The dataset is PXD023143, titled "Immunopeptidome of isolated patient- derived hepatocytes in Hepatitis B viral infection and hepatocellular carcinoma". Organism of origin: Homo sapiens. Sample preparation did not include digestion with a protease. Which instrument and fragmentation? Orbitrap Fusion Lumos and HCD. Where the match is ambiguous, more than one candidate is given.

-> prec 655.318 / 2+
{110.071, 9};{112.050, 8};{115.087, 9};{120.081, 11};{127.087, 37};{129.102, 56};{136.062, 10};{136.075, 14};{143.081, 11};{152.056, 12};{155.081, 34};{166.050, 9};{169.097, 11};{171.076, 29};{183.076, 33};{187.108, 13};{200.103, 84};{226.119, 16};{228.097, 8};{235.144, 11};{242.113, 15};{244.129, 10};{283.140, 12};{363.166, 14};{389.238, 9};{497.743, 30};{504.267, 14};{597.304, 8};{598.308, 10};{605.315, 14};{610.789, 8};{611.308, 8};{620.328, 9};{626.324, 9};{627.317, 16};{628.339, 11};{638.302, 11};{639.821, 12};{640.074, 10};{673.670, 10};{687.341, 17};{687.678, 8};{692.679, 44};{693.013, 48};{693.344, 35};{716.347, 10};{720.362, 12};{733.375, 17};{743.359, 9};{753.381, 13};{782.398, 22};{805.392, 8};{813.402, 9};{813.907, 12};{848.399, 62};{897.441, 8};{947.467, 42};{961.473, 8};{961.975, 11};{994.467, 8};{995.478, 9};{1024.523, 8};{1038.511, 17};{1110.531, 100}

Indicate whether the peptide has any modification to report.
Modifications to report: none.

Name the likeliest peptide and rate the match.
AQYVDQTDLEK
Confidence: 99%

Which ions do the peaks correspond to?
* 129.10 = y1-18
* 136.08 = Y immonium
* 183.08 = b2-17
* 200.10 = b2
* 363.17 = b3
* 389.24 = y3
* 504.27 = y4
* 605.32 = y5
* 610.79 = y10-18^2
* 716.35 = y6-17
* 733.38 = y6
* 848.40 = y7
* 947.47 = y8
* 1110.53 = y9

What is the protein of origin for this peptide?
Hydroxymethylglutaryl-CoA synthase, mitochondrial (HMGCS2, P54868), residues 65 to 75.